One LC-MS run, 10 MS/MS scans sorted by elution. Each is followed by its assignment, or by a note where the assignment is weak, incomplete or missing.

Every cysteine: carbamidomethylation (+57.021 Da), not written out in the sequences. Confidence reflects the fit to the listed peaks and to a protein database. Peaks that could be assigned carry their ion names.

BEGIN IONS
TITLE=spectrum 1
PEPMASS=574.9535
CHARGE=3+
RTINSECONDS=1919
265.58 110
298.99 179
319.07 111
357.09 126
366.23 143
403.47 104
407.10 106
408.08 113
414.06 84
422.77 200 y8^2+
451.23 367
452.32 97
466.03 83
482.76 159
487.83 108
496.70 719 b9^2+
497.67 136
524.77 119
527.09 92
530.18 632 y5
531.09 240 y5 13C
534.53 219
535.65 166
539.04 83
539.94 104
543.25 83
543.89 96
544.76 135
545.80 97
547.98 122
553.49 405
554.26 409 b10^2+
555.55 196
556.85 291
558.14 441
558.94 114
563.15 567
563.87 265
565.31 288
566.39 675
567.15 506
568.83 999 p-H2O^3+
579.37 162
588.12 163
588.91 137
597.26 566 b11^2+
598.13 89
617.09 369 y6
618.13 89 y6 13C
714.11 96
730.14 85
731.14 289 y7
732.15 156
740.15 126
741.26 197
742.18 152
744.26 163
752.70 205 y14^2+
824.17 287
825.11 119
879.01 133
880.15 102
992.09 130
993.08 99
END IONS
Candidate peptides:
1. AFAHPPEELNSPASQK	0.90

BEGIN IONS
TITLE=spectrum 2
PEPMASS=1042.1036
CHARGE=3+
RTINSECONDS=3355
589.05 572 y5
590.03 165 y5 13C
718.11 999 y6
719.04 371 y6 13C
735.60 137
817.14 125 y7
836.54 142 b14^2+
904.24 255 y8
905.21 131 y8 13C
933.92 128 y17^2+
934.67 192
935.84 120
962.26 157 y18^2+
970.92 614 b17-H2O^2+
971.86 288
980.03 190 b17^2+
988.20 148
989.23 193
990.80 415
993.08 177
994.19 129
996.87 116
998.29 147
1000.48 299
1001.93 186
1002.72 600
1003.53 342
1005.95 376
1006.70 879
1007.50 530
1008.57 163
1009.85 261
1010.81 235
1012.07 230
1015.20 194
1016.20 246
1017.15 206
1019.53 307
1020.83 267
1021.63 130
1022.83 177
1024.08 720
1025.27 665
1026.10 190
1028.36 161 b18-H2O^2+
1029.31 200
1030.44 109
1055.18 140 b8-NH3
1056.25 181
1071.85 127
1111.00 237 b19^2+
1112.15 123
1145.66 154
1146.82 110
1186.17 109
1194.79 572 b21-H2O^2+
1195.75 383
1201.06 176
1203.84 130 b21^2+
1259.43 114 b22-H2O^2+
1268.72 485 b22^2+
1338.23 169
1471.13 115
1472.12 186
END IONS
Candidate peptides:
1. M(ox)LEM(ox)DQEYEGNVEATGEDFSVEPTDTR	0.90

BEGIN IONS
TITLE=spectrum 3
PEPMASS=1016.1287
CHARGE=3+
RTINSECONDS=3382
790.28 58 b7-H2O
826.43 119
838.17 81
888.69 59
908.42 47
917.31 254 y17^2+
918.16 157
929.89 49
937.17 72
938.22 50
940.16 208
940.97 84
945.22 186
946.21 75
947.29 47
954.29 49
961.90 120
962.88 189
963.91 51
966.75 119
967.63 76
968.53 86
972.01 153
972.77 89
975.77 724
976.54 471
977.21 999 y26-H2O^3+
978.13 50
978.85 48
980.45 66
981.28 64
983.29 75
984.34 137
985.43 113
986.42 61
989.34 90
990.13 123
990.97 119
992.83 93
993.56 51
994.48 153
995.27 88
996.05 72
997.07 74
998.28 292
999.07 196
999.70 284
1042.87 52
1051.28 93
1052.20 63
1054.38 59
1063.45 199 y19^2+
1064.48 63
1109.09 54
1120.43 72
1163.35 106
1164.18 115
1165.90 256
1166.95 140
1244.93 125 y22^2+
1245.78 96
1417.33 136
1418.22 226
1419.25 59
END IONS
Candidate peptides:
1. VISEEYSLEYGTDIM(ox)EM(ox)HVGAVEAGER	0.90

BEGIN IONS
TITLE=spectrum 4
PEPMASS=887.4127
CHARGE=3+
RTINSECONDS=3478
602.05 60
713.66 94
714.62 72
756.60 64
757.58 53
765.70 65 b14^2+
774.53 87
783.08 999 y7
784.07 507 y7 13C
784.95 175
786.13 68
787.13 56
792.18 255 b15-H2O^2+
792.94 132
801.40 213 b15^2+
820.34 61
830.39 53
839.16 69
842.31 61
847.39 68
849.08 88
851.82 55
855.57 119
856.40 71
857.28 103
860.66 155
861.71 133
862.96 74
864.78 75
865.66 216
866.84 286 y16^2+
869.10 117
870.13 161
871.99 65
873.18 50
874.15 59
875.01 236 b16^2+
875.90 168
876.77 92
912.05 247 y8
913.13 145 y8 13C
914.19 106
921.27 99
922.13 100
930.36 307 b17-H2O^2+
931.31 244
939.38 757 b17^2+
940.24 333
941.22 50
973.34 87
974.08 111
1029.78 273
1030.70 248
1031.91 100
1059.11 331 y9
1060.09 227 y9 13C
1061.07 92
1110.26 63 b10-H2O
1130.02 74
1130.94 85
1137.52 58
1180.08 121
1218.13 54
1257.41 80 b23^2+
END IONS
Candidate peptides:
1. AYHEQLSVAEITTSAFEPSSM(ox)M(ox)AK	0.90

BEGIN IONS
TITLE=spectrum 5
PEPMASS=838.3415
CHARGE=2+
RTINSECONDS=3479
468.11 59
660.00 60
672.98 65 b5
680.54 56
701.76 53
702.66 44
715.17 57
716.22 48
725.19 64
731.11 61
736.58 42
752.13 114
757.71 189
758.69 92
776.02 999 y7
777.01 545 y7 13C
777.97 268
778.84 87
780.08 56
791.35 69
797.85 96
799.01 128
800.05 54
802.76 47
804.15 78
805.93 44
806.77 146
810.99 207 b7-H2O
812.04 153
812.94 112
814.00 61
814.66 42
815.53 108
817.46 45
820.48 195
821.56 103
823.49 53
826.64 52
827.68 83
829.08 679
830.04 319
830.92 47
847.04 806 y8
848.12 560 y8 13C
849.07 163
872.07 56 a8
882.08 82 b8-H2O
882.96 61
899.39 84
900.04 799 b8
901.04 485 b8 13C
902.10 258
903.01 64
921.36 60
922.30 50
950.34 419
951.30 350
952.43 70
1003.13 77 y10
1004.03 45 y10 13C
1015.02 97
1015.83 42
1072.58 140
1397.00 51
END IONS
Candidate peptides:
1. YCSDFGVAPGDNLTC	0.90

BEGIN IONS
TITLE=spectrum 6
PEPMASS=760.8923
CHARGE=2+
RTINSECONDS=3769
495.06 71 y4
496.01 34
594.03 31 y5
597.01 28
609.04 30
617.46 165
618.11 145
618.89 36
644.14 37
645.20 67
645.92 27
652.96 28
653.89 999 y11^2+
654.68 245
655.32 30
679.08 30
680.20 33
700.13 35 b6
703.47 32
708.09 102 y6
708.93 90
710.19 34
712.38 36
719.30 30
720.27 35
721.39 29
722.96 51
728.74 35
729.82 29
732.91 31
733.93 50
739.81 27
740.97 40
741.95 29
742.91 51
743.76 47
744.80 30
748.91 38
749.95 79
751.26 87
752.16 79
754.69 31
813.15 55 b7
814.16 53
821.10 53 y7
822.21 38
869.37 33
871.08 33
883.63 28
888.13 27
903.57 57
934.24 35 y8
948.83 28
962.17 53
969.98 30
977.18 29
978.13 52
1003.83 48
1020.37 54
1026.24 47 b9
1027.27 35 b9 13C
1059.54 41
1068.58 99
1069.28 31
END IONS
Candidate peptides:
1. DVPFQLINVNM(ox)SK	0.98

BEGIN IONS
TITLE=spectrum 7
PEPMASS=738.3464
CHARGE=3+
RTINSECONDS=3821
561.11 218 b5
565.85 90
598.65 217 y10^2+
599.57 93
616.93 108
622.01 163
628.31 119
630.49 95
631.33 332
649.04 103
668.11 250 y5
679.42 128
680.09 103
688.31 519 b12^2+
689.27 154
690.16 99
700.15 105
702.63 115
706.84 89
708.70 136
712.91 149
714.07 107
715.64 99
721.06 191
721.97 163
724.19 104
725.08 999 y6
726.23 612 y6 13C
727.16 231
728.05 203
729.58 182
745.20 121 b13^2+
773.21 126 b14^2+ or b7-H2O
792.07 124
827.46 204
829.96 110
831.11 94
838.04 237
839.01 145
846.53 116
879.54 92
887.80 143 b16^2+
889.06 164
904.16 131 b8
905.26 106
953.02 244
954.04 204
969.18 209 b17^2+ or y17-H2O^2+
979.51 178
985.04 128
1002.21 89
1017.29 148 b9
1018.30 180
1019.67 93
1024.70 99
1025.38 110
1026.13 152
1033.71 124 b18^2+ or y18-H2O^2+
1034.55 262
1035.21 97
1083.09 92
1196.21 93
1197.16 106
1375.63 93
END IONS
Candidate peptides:
1. KEFGVDDLLNEDLGNDYEK	0.99

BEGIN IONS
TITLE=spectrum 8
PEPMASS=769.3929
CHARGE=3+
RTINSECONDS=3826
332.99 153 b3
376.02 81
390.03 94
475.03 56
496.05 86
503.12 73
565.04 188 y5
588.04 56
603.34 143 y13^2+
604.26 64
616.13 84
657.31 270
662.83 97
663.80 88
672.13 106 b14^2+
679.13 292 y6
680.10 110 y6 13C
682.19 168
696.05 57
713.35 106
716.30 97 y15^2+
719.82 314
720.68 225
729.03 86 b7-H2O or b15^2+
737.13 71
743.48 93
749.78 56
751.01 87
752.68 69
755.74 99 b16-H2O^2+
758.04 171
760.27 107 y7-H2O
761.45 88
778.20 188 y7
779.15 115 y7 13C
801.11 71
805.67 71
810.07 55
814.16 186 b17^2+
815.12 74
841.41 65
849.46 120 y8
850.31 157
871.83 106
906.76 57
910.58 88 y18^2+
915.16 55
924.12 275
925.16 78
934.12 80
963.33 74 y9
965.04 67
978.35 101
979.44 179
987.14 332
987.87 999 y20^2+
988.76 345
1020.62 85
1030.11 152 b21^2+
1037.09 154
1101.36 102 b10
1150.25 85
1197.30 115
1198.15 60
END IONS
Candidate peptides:
1. GFQPGPYQLLGGGANAVNPGYTK	0.90

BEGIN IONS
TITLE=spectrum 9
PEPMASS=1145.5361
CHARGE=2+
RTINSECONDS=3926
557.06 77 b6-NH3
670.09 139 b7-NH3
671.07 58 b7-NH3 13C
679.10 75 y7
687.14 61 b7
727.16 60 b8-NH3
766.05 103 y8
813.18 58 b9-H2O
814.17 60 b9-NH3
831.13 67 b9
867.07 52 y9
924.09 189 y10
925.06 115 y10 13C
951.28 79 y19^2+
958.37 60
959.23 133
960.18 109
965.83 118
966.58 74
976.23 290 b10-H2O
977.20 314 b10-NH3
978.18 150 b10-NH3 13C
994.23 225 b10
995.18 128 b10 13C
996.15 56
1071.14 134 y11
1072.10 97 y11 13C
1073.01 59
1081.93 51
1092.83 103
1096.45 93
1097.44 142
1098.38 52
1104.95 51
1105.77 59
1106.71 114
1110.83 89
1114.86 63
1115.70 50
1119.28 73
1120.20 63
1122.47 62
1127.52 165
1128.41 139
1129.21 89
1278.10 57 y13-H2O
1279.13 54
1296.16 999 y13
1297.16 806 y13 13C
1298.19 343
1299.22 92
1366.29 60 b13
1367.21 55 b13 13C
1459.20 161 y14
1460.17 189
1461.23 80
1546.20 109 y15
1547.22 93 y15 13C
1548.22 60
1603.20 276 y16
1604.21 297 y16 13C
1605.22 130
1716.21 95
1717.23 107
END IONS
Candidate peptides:
1. GAFINALGSYPQFGTSGSSDDAK	0.99

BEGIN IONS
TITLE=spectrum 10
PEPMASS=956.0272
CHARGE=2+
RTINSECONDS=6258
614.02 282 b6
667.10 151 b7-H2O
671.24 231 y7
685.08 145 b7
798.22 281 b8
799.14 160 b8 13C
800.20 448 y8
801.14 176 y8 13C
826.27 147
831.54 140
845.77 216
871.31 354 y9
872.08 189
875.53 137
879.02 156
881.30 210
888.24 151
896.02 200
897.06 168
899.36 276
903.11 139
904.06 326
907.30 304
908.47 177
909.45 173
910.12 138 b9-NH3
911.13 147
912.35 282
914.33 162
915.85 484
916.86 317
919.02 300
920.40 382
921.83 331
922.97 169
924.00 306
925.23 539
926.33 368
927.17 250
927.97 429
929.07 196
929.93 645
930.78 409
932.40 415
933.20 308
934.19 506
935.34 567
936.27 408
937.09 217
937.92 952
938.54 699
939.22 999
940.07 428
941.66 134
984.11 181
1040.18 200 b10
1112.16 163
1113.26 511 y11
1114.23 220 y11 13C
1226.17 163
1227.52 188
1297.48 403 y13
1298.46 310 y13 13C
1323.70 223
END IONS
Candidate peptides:
1. EAQEGVAIEIAEAVIGALK	0.70
2. EAQEGVALEIAEAVLGALK	0.20

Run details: Proteins were subjected to digestion with trypsin. Fragmentation: CID. Fragment tolerance: 0.5 m/z.